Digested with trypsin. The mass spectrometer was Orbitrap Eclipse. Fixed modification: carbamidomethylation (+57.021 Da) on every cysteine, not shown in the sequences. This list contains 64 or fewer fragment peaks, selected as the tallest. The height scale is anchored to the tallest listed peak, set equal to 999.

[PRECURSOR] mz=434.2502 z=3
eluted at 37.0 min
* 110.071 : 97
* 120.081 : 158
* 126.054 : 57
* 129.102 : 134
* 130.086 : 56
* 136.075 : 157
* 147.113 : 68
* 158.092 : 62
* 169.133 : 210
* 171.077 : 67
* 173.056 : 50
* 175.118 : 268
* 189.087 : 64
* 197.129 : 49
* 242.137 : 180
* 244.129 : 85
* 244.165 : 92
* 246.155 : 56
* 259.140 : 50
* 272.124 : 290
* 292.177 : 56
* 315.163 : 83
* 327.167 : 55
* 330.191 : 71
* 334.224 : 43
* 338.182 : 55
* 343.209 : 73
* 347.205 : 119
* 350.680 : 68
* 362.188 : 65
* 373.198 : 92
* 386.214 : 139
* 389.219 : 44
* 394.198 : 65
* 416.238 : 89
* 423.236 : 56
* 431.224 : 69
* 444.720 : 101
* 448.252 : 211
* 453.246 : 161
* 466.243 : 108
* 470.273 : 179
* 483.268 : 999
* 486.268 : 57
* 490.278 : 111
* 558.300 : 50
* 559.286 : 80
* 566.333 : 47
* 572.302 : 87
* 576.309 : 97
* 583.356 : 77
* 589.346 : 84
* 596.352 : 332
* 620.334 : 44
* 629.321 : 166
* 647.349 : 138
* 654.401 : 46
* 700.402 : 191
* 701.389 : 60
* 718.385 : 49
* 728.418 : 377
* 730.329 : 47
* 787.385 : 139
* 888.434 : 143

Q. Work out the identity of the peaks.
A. 175.118 [y1+], 347.205 [y3+], 448.252 [y4+], 576.309 [y5+], 647.349 [y6+], 718.385 [y7+], 416.238 [y8++], 470.273 [b4+], 583.356 [b5+], 292.177 [b5++], 654.401 [b6+], 158.092 [y1-NH3+], 259.140 [y2-NH3+], 431.224 [y4-NH3+], 558.300 [y5-H2O+], 559.286 [y5-NH3+], 453.246 [b4-NH3+], 566.333 [b5-NH3+]

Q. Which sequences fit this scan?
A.
* KLNNLAAQTATR	99%
Likely co-fragmented peptide: DGVIPPNR (2+, m/z 434.24): 173.056 [b2+], 272.124 [b3+], 386.214 [y3+], 483.268 [y4+], 596.352 [y5+]